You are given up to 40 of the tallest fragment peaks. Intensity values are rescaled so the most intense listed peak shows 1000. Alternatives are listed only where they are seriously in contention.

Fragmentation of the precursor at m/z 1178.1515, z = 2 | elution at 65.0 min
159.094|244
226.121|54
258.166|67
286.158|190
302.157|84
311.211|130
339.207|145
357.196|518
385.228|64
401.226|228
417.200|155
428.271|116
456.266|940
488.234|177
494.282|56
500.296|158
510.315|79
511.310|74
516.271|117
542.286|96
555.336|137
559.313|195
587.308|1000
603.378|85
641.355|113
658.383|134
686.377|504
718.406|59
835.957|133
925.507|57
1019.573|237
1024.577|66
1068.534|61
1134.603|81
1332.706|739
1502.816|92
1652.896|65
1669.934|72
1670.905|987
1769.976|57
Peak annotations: {"y5": 603.378, "y6 +D": 718.406, "y9 +STI": 1019.573, "y16": 1669.934, "b3 +AVW": 357.196, "b4 +V": 456.266, "b5 +M": 587.308, "b6 +V": 686.377, "b10": 1024.577, "y16-NH3": 1652.896, "a4": 428.271, "a5": 559.313, "a6": 658.383, "internal-PAG": 226.121, "internal-VW": 286.158, "internal-PAGI": 339.207, "internal-VWV": 385.228, "internal-WVM": 417.200, "internal-VWVM": 516.271, "Imm-W": 159.094}
Possible peptides:
1. AVWVMVPAGIPTNSTIDTLIEK 90%
Chemical formula: C107H175N25O32S; Theoretical neutral mass: 2354.2556 Da; Share of listed intensity explained: 58%; Bond coverage: 8 of 21; Protein's organism: Leuconostoc gelidum

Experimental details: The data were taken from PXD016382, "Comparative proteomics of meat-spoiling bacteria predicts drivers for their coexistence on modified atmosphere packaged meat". Experimental condition: material: bacterial cells; medium: meat simulation medium; time: exponential growth phase. The proteins were cleaved with trypsin. Fragmentation: HCD; instrument: Q Exactive HF-X.